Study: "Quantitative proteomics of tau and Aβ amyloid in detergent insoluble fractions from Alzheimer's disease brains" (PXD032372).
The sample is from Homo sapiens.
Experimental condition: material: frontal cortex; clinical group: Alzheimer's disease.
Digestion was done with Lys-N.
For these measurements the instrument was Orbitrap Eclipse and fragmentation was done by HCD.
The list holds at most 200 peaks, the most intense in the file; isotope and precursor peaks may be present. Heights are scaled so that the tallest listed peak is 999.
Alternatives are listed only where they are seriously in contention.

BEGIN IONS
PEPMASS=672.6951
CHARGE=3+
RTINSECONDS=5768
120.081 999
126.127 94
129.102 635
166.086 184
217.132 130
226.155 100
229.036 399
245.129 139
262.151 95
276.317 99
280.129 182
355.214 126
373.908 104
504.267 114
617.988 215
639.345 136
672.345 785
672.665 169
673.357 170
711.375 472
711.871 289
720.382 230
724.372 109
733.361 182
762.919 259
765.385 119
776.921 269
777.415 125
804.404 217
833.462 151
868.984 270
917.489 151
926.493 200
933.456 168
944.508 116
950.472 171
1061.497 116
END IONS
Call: KPFMTGAAEQIKHILANF (almost certain)
Error: -1.4 ppm | Matched intensity: 54% | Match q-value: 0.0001 | Neutral mass: 2015.063 Da | Stretches of unproven order: F3-M4, T5-A7, I11-H13
Interpreted peaks: 120.081 (immonium F), 711.375 (b13-H2O++), 711.871 (b13-H2O++ isotope), 868.984 (b16++), 776.921 (b14++), 720.382 (b13++), 804.404 (b8), 166.086 (y1), 280.129 (y2), 733.361 (b7), 933.456 (b9), 917.489 (b17-NH3++), 833.462 (b15++), 245.129 (internal PF), 217.132 (internal PF-CO), 355.214 (b3-H2O), 1061.497 (b10), 944.508 (y17++), 504.267 (b4), 226.155 (b2)